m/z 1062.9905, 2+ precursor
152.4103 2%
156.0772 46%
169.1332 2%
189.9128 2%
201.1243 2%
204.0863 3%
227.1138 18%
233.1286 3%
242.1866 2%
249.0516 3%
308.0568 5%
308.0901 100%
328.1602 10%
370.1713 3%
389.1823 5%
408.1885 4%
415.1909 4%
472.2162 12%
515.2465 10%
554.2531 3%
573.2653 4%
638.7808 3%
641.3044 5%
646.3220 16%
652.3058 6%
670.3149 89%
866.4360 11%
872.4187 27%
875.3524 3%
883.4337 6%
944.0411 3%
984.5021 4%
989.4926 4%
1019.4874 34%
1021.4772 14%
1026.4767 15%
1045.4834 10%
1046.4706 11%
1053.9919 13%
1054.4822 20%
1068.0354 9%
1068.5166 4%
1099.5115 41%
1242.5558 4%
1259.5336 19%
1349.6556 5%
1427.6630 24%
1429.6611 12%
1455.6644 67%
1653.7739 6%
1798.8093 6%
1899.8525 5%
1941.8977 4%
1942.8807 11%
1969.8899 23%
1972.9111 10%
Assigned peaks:
* 156.0772 = y1
* 227.1138 = y2
* 328.1602 = y3
* 415.1909 = y4
* 472.2162 = y5
* 515.2465 = internal PTGSTA
* 573.2653 = y6
* 641.3044 = b5
* 652.3058 = y7-H2O
* 670.3149 = y7
* 866.4360 = y9
* 883.4337 = b7
* 1026.4767 = y10
* 1053.9919 = parent-H2O++
* 1054.4822 = parent-NH3++
* 1099.5115 = b9
* 1242.5558 = y12
* 1259.5336 = b10
* 1427.6630 = a12
* 1455.6644 = b12
* 1653.7739 = b14
* 1941.8977 = a18
* 1969.8899 = b18
What it could be:
- C[+39.9949]IIDRLETDC[+57.0215]PVPTGSTAH - 70%

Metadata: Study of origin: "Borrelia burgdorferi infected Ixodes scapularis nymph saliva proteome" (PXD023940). Saliva collected into 2% pilocarpine-PBS; about 2 µg protein digested in-solution with trypsin in 2 M urea, reduced with TCEP, alkylated with iodoacetamide; nanoflow LC-MS/MS on a Q Exactive; spectral counting (NSAF). Sample conditions: organism: Ixodes scapularis; material: saliva. The peptides come from proteins digested with trypsin. The data come from Q Exactive.